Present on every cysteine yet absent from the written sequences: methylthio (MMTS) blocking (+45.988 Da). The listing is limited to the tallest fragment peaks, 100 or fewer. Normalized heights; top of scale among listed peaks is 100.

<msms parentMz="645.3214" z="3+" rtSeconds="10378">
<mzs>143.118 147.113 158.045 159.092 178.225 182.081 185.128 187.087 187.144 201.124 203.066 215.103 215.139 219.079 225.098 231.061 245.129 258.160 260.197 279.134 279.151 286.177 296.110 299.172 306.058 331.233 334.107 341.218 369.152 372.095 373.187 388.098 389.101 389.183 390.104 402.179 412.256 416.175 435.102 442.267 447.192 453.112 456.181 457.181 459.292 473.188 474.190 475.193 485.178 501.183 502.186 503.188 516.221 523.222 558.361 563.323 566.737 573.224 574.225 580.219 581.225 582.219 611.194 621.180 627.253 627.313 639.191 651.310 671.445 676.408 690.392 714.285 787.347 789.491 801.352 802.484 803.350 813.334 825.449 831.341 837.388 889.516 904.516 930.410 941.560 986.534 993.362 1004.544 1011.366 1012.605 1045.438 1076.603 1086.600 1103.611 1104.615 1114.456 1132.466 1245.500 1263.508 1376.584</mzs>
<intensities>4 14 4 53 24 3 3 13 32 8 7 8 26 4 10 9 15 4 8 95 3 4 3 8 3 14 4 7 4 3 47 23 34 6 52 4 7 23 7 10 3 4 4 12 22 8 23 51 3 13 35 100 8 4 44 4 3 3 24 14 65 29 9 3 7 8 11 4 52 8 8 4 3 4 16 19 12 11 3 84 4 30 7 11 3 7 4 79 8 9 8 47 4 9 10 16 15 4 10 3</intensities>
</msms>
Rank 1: SHGSFEWVDSMLVQALK
Certainty: secure
Also possible: -
Elemental formula: C87H132N22O26S; Calculated mass: 1932.9404 Da; Error: +1.0 ppm; Cleavages seen: 13 of 16; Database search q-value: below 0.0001; Source protein: Midasin (Mdn1, A2ANY6); Taxon: Mus musculus; Measured neutral mass: 1932.942 Da; Order not fixed by the main ion series: S1-H2, G3-S4, E6-W7
Fragment assignments: 147.113 = y_1, 159.092 = W immonium, 225.098 = b_2, 260.197 = y_2, 299.172 = int. VQA, 331.233 = y_3, 334.107 = int. DSM, 341.218 = int. LVQ, 369.152 = b_4, 412.256 = int. LVQA, 416.175 = b_7²⁺, 442.267 = y_4-NH3, 447.192 = int. DSML, 459.292 = y_4, 516.221 = b_5, 523.222 = b_9²⁺, 558.361 = y_5, 566.737 = b_10²⁺, 627.253 = b_6-H2O, 671.445 = y_6, 802.484 = y_7, 803.350 = a_7, 813.334 = b_7-H2O, 831.341 = b_7, 889.516 = y_8, 930.410 = b_8, 986.534 = y_9-H2O, 1004.544 = y_9, 1045.438 = b_9, 1103.611 = y_10, 1104.615 = y_10 13C, 1114.456 = b_10-H2O, 1132.466 = b_10, 1245.500 = b_11-H2O, 1263.508 = b_11, 1376.584 = b_12

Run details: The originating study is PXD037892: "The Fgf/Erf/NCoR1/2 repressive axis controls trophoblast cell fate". The sample under study is from Mus musculus. Conditions of this sample: strain: TSGFP trophoblast stem cell line; material: trophoblast stem cells; genotype: Tbl1x-3xFlag overexpression; treatment: PD0325901; dose: 3 µM; extract: anti-FLAG co-immunoprecipitation of nuclear extract, on-bead digest; method: Orbitrap Fusion Lumos. enzyme=trypsin. Frag. method: HCD.